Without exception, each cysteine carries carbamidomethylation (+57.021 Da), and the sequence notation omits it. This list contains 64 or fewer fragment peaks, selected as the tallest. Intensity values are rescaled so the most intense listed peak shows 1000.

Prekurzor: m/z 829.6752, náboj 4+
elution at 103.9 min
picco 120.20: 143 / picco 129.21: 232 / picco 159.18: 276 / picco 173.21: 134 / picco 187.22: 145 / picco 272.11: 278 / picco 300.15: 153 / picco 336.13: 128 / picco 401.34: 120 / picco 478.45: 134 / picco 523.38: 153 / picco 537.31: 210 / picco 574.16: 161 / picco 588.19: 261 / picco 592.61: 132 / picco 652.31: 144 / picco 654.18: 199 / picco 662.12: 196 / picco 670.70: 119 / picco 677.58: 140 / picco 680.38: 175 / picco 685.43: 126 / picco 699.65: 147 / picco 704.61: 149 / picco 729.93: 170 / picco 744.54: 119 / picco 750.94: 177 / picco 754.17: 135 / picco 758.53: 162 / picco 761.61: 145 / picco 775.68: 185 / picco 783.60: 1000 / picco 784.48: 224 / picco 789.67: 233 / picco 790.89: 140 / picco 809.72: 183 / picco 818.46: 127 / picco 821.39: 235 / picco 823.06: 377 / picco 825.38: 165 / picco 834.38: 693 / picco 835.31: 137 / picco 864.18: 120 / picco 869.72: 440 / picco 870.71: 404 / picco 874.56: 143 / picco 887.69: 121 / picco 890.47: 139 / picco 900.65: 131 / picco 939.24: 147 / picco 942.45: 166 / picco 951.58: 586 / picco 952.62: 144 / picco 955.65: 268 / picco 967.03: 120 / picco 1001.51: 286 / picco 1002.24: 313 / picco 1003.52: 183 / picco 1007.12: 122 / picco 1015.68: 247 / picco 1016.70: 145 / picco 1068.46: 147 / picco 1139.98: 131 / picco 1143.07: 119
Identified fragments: y2 = 272.11, y5 = 677.58, y7 = 955.65, y7(2+) = 478.45, y11(2+) = 670.70, y13(2+) = 783.60, y14(2+) = 834.38, y15(2+) = 869.72, y17(2+) = 1001.51, b10 = 1015.68, F immonium = 120.20, W immonium = 159.18, b10+i = 1016.70
Assignment: SKGNGLTIDEWLTYATPESLALFMYNKPR
ID confidence: 0.90
Molecular formula: C151H231N37O45S; Theoretical neutral mass: 3314.6645 Da; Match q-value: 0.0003; Organism: Methylorubrum extorquens; Neutral mass: 3314.672 Da

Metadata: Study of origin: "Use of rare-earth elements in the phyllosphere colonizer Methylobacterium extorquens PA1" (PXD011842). Organism: Methylorubrum extorquens PA1. Conditions of this sample: strain: PA1; material: bacterial cells. Enzymatic digestion was performed using trypsin. Data were collected with HCD fragmentation on Orbitrap Fusion. Fragment m/z values are accurate only to about 0.5.